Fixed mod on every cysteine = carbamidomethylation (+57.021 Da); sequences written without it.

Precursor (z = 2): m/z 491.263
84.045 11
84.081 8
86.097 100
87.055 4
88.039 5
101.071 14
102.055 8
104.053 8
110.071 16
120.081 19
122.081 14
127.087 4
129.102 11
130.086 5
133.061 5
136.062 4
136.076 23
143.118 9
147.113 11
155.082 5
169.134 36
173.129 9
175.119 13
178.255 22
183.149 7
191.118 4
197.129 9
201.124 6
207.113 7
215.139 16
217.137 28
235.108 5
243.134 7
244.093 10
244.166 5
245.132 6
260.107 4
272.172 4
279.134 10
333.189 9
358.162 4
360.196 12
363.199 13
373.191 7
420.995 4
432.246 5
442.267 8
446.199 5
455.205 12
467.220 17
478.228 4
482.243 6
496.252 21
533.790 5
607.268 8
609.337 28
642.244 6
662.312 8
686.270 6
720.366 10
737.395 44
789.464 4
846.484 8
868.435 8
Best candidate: LMQLYSAR
Chance of being right: 99%
Alternatives: nothing close
Mods: none; Chemical formula: C43H72N12O12S; Theoretical neutral mass: 980.5113 Da; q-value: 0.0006; Source protein: Small ribosomal subunit protein uS19 (RPS15, P62841); Residues: 33-40; Taxon: Homo sapiens; Termini: one end was not made by the enzyme; Residues whose order the peaks leave open: S6-A7
Peak annotations: 86.10 = L/I immonium | 737.40 = y6 | 217.14 = a2 | 609.34 = y5 | 136.08 = Y immonium | 496.25 = y4 | 101.07 = Q immonium | 175.12 = y1 | 360.20 = y6-H2O++ | 84.05 = Q-NH3 immonium | 720.37 = y6-NH3 | 333.19 = y3 | 104.05 = M immonium | 868.44 = y7 | 373.19 = b3 | 245.13 = b2 | 260.11 = MQ internal

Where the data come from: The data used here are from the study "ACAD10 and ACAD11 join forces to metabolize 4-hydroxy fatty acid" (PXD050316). organism=Homo sapiens. Sample conditions: material: cell lysate affinity pull-down; extract: anti-HA pull-down. The digesting enzyme was trypsin. Acquisition details: instrument Orbitrap Fusion Lumos, fragmentation HCD.